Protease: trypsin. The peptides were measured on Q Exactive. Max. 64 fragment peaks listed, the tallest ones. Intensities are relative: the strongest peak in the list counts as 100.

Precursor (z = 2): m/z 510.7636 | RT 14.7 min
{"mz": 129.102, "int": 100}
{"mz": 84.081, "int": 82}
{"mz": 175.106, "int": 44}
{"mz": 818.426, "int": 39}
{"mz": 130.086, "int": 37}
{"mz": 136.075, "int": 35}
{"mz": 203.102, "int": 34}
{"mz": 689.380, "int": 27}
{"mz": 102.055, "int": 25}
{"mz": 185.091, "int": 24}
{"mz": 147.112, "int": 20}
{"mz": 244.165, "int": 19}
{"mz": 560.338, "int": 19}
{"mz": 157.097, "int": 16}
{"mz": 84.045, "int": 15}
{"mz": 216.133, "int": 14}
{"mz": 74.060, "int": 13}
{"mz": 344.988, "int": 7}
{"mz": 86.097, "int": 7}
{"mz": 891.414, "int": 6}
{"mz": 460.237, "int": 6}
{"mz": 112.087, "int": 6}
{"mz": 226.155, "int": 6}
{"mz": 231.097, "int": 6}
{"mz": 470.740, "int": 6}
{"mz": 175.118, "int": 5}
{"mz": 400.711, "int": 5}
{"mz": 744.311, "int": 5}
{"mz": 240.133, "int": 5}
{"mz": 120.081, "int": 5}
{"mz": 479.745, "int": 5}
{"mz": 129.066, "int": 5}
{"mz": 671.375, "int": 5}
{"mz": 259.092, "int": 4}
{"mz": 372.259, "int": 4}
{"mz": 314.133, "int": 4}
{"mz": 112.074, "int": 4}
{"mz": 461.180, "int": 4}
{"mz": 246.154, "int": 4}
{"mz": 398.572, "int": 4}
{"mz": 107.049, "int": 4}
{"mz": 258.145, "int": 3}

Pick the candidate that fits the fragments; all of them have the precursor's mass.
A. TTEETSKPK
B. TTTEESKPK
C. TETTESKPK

A. Matched b and y ion counts: 8 for A, 6 for B and 6 for C.

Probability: 0.99
Ions assigned: 74.060 -> a(1), 84.045 -> imm. E-H2O, 84.081 -> imm. K-NH3, 102.055 -> imm. E, 129.102 -> y(1)-H2O, 130.086 -> y(1)-NH3, 147.112 -> y(1), 175.106 -> a(2), 185.091 -> b(2)-H2O, 203.102 -> b(2), 216.133 -> int SK, 226.155 -> y(2)-H2O, 231.097 -> int TE, 244.165 -> y(2), 259.092 -> int EE, 314.133 -> b(3)-H2O, 372.259 -> y(3), 400.711 -> y(7)-H2O(2+), 460.237 -> y(8)(2+), 560.338 -> y(5), 671.375 -> y(6)-H2O, 689.380 -> y(6), 818.426 -> y(7)